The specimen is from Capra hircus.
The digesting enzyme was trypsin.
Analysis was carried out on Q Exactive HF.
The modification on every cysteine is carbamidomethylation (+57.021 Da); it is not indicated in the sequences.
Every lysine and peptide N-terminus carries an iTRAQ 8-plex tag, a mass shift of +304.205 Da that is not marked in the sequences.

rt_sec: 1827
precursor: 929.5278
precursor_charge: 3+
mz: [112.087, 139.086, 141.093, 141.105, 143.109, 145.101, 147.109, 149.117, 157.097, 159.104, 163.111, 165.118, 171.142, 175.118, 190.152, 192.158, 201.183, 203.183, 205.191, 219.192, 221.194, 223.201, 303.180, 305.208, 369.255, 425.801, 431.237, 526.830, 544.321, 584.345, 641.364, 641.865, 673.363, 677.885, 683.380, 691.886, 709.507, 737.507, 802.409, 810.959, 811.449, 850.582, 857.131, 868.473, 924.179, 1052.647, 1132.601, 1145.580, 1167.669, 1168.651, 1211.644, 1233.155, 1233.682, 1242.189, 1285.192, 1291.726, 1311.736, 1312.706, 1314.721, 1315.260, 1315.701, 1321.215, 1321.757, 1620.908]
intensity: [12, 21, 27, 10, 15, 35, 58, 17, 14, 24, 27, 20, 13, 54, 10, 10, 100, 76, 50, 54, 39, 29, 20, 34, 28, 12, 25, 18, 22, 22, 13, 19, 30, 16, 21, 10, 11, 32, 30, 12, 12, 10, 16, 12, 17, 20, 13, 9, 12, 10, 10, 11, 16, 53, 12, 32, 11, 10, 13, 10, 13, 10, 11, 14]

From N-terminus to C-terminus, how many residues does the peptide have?
Number of residues: 16.

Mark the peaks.
m/z 112.087: imm(R-NH3)
m/z 175.118: y(1)+
m/z 303.180: y(2)+
m/z 369.255: b(1)++
m/z 425.801: b(2)++
m/z 431.237: y(3)+
m/z 526.830: b(4)++
m/z 544.321: y(4)+
m/z 584.345: b(5)++
m/z 641.364: b(6)++
m/z 641.865: b(6)++ M+1
m/z 673.363: y(5)+
m/z 683.380: b(7)-NH3++
m/z 691.886: b(7)++
m/z 709.507: a(1)+
m/z 737.507: b(1)+
m/z 802.409: y(6)+
m/z 850.582: b(2)+
m/z 1052.647: b(4)+
m/z 1167.669: b(5)+
m/z 1233.682: b(14)-H2O++
m/z 1291.726: y(8)+

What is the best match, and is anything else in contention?
KLSDDNTIGKEEIQQR [confident]

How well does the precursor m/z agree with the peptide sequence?
Calc. m/z 929.5307, error -3.1 ppm.

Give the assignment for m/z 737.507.
Ion: b(1)+. m/z: 737.507. Corresponds to the first residue (K), charge 1+.